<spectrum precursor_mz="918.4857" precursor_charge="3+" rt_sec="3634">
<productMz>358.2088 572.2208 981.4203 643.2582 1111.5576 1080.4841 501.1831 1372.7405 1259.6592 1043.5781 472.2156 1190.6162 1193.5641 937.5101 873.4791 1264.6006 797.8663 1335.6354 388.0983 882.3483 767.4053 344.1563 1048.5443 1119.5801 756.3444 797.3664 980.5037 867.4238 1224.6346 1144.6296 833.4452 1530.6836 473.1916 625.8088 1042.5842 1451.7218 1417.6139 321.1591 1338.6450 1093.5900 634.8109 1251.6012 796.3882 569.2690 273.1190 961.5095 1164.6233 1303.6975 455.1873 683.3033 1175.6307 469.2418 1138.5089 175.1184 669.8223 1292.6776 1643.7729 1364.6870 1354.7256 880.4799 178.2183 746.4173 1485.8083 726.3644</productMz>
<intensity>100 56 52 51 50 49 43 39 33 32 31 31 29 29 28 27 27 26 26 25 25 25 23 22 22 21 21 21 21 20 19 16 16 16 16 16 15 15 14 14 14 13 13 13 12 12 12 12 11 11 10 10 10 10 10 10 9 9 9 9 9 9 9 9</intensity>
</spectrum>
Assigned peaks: y1 (175.12), y7 (873.48), y9 (1043.58), y10 (1144.63), y11 (1259.66), y12 (1372.74), y13 (1485.81), b10++ (634.81), b19++ (1119.58), y12-H2O (1354.73), b9-NH3 (1138.51), b9-H2O++ (569.27), b10-NH3 (1251.60), b10-H2O++ (625.81), b11-NH3 (1364.69)
Proposed peptide: QC(pam)NNFLLHNLILDTGITQQLVER - 35%; else another sequence or form - 65%

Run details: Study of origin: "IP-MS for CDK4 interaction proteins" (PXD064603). The biological source of the sample is Homo sapiens. Flag immunoprecipitation-mass spectrometry was used to find proteins that interact with CDK4, seeking deubiquitinases that control CDK4 stability. HEK-293T cells were transfected with Flag-tagged CDK4 or an empty Flag vector and the anti-Flag pull-downs were compared. Recorded for this sample: strain: HEK-293T; material: cells; genotype: Flag empty vector; treatment: anti-Flag immunoprecipitation; time: 48 h after transfection; extract: Flag M2-agarose pull-down, SDS-PAGE. Enzyme: trypsin. Spectra were recorded on Orbitrap Fusion Lumos using HCD fragmentation.